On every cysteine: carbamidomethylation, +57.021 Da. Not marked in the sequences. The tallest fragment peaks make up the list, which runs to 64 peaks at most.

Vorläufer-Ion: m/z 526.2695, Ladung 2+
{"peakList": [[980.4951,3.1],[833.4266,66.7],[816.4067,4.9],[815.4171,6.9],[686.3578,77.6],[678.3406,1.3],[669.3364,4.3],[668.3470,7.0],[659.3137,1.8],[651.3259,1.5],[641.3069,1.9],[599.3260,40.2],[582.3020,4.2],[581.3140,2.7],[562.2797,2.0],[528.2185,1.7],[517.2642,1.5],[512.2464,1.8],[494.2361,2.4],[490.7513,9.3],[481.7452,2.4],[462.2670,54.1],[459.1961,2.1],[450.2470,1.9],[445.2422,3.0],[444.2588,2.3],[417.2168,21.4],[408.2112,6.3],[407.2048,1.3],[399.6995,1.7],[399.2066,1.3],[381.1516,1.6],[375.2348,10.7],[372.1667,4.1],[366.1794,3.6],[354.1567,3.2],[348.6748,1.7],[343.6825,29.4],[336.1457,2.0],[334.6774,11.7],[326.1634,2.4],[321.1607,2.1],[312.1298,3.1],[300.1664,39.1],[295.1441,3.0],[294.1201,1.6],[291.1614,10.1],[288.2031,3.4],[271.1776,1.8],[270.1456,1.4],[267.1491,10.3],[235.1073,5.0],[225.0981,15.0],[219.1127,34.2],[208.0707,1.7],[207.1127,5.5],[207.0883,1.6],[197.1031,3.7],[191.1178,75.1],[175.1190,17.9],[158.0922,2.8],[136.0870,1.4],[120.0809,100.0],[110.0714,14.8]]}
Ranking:
- AFFSHSSLR (99%)
PTMs: none
Elemental formula: C48H70N14O13
Calculated mass: 1050.5247 Da
Precursor mass error: -0.2 ppm
Share of listed intensity explained: 95%
Stretches of unproven order: none
Peak identities:
175.1190	y1
288.2031	y2
375.2348	y3
462.2670	y4
599.3260	y5
300.1664	y5²⁺
686.3578	y6
343.6825	y6²⁺
833.4266	y7
417.2168	y7²⁺
980.4951	y8
490.7513	y8²⁺
219.1127	b2
366.1794	b3
158.0922	y1-NH3
271.1776	y2-NH3
444.2588	y4-H2O
445.2422	y4-NH3
581.3140	y5-H2O
582.3020	y5-NH3
291.1614	y5-H2O²⁺
668.3470	y6-H2O
669.3364	y6-NH3
334.6774	y6-H2O²⁺
815.4171	y7-H2O
816.4067	y7-NH3
408.2112	y7-H2O²⁺
481.7452	y8-H2O²⁺
191.1178	a2
517.2642	precursor-H2O²⁺
197.1031	internal SH-CO
207.0883	internal SH-H2O
207.1127	internal FS-CO
225.0981	internal SH
235.1073	internal FS
267.1491	internal FF-CO
294.1201	internal SHS-H2O
295.1441	internal FF
312.1298	internal SHS
354.1567	internal FSH-H2O
372.1667	internal FSH
459.1961	internal FSHS
110.0714	imm(H)
120.0809	imm(F)

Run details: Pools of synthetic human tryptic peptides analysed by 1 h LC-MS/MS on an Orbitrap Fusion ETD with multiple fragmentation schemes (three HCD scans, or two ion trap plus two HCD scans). Which fragmentation method? HCD. Material: synthetic peptides.